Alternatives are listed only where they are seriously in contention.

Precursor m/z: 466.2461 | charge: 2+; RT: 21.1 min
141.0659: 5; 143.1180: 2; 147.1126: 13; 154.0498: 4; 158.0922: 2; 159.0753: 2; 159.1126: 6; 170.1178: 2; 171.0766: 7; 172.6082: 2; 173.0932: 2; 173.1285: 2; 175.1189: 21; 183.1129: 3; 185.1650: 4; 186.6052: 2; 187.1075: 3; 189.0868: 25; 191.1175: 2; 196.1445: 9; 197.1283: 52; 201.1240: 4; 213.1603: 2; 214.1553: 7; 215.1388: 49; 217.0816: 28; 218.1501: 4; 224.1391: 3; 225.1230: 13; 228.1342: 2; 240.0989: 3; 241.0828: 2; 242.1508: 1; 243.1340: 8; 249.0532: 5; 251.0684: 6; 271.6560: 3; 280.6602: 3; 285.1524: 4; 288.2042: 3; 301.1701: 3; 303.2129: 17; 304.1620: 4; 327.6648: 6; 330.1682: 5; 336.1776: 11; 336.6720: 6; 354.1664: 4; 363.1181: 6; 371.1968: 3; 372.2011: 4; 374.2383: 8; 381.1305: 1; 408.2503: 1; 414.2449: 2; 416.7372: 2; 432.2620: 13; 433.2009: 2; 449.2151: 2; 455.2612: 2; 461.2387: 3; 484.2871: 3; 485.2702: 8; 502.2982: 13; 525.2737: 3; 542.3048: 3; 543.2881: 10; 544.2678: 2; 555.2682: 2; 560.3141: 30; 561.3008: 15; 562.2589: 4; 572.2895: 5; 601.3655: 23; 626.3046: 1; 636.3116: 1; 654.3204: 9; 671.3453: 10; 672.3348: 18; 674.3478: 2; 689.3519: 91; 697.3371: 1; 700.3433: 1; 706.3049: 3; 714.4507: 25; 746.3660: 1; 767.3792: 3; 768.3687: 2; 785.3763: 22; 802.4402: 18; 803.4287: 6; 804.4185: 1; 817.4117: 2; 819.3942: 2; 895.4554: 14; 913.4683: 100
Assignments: y5 689.3519, a2 215.1388, y4 560.3141, b6 785.3763, y5-NH3 672.3348, y6 802.4402, y2 303.2129, y1 147.1126, b2-H2O 225.1230, y5-H2O^2+ 336.1776, y4-NH3 543.2881, y5-H2O 671.3453, b2 243.1340, y5-NH3^2+ 336.6720, b3-H2O 354.1664, y4^2+ 280.6602, y4-H2O 542.3048, y4-H2O^2+ 271.6560, y3-H2O 414.2449
Plausible peptides:
1. ELEQERK: 98%
Calculated mass: 930.4771 Da | Mass error: +0.6 ppm | Backbone bonds with an ion: 5 of 6 | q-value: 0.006 | Order taken from the database: Q4-E5

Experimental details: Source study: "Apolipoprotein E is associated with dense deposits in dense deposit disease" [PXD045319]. Source organism: Homo sapiens. Experimental condition: material: laser-microdissected glomeruli (FFPE kidney biopsy); clinical group: C3 glomerulonephritis. The sample was digested using trypsin.